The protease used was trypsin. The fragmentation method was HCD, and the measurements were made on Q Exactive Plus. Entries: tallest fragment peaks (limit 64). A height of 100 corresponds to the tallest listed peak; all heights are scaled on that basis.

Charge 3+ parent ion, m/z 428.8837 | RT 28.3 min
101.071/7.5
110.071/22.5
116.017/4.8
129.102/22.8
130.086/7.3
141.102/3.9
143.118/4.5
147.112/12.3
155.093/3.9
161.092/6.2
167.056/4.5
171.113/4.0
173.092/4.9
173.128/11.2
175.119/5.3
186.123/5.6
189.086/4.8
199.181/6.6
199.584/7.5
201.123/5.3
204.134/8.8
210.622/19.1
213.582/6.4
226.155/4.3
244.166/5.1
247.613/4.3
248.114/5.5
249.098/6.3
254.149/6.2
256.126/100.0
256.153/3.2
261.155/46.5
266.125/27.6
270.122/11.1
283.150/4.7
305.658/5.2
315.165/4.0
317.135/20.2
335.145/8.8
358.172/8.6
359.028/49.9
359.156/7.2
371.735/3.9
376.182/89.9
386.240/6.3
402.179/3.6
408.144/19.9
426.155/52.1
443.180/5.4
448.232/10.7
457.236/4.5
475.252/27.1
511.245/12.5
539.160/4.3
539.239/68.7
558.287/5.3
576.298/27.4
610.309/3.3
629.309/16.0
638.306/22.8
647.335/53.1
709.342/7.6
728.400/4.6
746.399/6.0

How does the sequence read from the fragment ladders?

Charge 3+ and m/z 428.8837 put the neutral mass of the precursor at 1283.629 Da.

y series read C-terminus first; origin at water plus a proton (19.018):
y1 147.112: +128.094 = K
y2 204.134: +57.022 = G
y3 261.155: +57.021 = G
y4 376.182: +115.027 = perhaps D
y5 475.252: +99.070 = V
y6 576.298: +101.046 = T
y7 647.335: +71.037 = A
y8 746.399: +99.064 = V
Last y ion to whole peptide (MH+): 538.24 = a gap of unknown composition

The b-ion series, read from the N-terminus, with a start of 1.007 (one proton):
b2 266.125: +265.118 = maybe H + Q; order not shown
b3 426.155: +160.030 = C(+57.02)
b4 539.239: +113.084 = L/I
b5 638.306: +99.067 = V
b6 709.342: +71.036 = A

So far the sequence reads [gap 265.118]C[Carbamidomethyl]LVATV[gap 115.027]GGK, with masses in place of the unread parts. Read L as L or I.

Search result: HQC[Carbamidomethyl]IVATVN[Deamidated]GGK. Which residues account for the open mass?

HQ accounts for the 265.118 gap (calc. 265.117).
N[Deamidated] accounts for the 115.027 gap (calc. 115.027).
The peptide's calculated mass is 1283.629 Da.

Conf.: 99%
Peaks accounted for: imm Q at 101.071; imm H at 110.071; y1-H2O at 129.102; y1-NH3 at 130.086; int. VA-CO at 143.118; y1 at 147.112; int. VA at 171.113; int. AT at 173.092; int. TV-CO at 173.128; y2-H2O at 186.123; int. TV at 201.123; y2 at 204.134; b3(2+) at 213.582; b2-H2O at 248.114; b2-NH3 at 249.098; y3 at 261.155; b2 at 266.125; b4(2+) at 270.122; y7-H2O(2+) at 315.165; y4-H2O at 358.172; y4-NH3 at 359.156; y4 at 376.182; int. QC[Carbamidomethyl]I at 402.179; b3-H2O at 408.144; b3 at 426.155; y5 at 475.252; a4 at 511.245; b4 at 539.239; y6-H2O at 558.287; y6 at 576.298; a5 at 610.309; b5 at 638.306; y7 at 647.335; b6 at 709.342; y8-H2O at 728.400; y8 at 746.399